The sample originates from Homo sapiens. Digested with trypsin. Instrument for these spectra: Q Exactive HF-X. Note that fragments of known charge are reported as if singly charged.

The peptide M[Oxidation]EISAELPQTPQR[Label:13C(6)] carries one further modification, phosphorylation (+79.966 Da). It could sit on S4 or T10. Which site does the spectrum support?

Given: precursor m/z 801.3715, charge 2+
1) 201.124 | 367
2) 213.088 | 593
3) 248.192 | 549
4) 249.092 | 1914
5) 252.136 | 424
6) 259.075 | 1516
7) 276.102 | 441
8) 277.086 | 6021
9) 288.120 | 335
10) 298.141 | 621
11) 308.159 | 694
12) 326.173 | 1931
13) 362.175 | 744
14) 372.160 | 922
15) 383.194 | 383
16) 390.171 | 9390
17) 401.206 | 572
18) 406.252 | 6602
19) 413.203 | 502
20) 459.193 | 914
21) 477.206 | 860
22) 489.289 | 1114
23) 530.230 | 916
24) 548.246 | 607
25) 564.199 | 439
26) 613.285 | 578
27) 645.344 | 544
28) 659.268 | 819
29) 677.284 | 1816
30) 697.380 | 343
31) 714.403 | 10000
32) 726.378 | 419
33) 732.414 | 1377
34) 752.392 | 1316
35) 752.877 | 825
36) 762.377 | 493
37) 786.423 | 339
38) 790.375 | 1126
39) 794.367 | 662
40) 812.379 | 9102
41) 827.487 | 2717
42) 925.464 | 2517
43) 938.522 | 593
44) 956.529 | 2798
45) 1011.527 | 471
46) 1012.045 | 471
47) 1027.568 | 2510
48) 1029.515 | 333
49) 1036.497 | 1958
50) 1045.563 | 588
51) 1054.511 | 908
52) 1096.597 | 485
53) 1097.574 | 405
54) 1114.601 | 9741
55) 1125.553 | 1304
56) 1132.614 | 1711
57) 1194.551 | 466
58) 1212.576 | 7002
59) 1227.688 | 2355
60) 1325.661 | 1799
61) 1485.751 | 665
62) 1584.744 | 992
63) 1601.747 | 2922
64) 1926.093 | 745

So it is T10: M[Oxidation]EISAELPQT[Phospho]PQR[Label:13C(6)]. The ions b(6) at 677.284, y(6) at 812.379 and y(7) at 925.464 fit T10 and not S4.

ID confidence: firm
Ion assignments:
- 201.124: internal IS
- 213.088: b(2)-CH4SO
- 249.092: a(2)
- 259.075: b(2)-H2O
- 277.086: b(2)
- 288.120: internal SAE
- 326.173: b(3)-CH4SO
- 362.175: a(3)
- 372.160: b(3)-H2O
- 390.171: b(3)
- 401.206: internal EISA
- 406.252: y(3)
- 413.203: b(4)-CH4SO
- 459.193: b(4)-H2O
- 477.206: b(4)
- 489.289: y(4)-H3PO4
- 530.230: b(5)-H2O
- 548.246: b(5)
- 613.285: b(6)-CH4SO
- 659.268: b(6)-H2O
- 677.284: b(6)
- 714.403: y(6)-H3PO4
- 752.392: parent-H3PO4^2+
- 762.377: a(7)
- 790.375: b(7)
- 794.367: y(6)-H2O
- 812.379: y(6)
- 827.487: y(7)-H3PO4
- 925.464: y(7)
- 956.529: y(8)-H3PO4
- 1027.568: y(9)-H3PO4
- 1036.497: y(8)-H2O
- 1054.511: y(8)
- 1114.601: y(10)-H3PO4
- 1125.553: y(9)
- 1212.576: y(10)
- 1227.688: y(11)-H3PO4
- 1325.661: y(11)
- 1601.747: parent